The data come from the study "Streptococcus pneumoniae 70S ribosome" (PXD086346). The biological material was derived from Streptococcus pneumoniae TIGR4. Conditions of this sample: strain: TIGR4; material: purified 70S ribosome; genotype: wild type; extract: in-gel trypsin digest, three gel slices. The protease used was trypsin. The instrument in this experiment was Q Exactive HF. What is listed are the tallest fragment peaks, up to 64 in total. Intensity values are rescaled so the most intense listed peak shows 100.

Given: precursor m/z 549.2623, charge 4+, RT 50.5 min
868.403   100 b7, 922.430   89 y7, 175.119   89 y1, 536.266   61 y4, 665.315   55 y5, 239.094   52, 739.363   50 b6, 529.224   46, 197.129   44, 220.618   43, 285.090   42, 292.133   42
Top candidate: ENREPLEYQIEQESHHR (high, 90%)
Mods: none
Chemical formula: C92H140N30O33
Error: +0.1 ppm
Share of listed intensity explained: 62%
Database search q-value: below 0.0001
Precursor neutral mass: 2193.020 Da
Residues whose order the peaks leave open: E1-L6, Y8-I10, E11-Q12, S14-H16